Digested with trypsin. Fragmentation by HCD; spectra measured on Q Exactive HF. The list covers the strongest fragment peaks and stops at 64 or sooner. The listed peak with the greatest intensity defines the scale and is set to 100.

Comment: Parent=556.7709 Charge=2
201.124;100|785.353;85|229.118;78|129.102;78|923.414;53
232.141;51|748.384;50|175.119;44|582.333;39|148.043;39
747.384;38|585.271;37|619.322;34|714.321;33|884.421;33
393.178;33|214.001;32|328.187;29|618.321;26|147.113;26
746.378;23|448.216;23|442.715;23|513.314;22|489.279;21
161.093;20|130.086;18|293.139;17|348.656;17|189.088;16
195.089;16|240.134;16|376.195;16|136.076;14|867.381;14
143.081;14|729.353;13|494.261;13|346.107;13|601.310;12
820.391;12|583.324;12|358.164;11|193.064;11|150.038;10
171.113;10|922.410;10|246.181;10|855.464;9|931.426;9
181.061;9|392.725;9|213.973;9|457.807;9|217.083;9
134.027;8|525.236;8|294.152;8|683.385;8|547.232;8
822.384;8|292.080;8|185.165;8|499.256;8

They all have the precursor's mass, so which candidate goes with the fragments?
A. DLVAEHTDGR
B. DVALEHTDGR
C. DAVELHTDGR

Candidate A, DLVAEHTDGR. Matched b and y ions by option: 13 for A, 7 for B and 6 for C.

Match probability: 99%
Identified fragments: {"171.113": "int. VA", "175.119": "y1", "189.088": "int. TD-28", "201.124": "a2", "217.083": "int. TD", "229.118": "b2", "232.141": "y2", "293.139": "y5^2+", "328.187": "b3", "348.656": "y6-18^2+", "393.178": "y7^2+", "442.715": "y8^2+", "448.216": "y4", "499.256": "y9^2+", "585.271": "y5", "714.321": "y6", "785.353": "y7", "884.421": "y8"}